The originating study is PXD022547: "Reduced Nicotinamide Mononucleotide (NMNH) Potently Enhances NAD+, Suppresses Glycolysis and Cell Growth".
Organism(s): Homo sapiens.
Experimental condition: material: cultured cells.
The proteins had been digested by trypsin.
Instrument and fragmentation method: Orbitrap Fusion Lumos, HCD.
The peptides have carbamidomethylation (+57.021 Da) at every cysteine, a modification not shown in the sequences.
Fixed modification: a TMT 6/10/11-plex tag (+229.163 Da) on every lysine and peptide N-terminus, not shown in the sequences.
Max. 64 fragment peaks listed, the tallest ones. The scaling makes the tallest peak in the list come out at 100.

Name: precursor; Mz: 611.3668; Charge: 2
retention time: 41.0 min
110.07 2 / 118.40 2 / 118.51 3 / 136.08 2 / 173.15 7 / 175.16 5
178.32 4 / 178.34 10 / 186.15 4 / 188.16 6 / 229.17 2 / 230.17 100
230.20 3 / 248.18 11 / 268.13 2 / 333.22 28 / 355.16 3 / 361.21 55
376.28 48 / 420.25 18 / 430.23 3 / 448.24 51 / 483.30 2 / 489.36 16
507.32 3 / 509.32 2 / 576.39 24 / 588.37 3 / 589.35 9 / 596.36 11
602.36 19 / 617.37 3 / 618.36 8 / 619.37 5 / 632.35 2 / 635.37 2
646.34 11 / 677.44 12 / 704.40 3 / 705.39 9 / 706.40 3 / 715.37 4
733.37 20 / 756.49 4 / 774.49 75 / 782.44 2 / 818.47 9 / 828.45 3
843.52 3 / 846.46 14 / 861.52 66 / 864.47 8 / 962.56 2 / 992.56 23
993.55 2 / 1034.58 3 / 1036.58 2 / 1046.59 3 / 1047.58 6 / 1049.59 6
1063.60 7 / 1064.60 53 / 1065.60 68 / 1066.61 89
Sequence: MSPTSLK
P(correct): 0.99
Alternative assignments: nothing close
Modifications: only the fixed ones; Chemical formula: C48[13C]8H98N10[15N]2O15S; Calculated mass: 1220.7204 Da; Error: -1.1 ppm; Intensity explained: 58%; Cleavages seen: 6 of 6; Measured neutral mass: 1220.719 Da; Order not shown by the fragments: none
What each peak is:
intact tag	230.17
a_1	333.22
b_1	361.21
y_1	376.28
a_2	420.25
b_2-H2O	430.23
b_2	448.24
y_2	489.36
y_3	576.39
p-H2O^2	602.36
b_4	646.34
y_4	677.44
b_5	733.37
y_5-H2O	756.49
y_5	774.49
a_6	818.47
b_6-H2O	828.45
y_6-H2O	843.52
b_6	846.46
y_6	861.52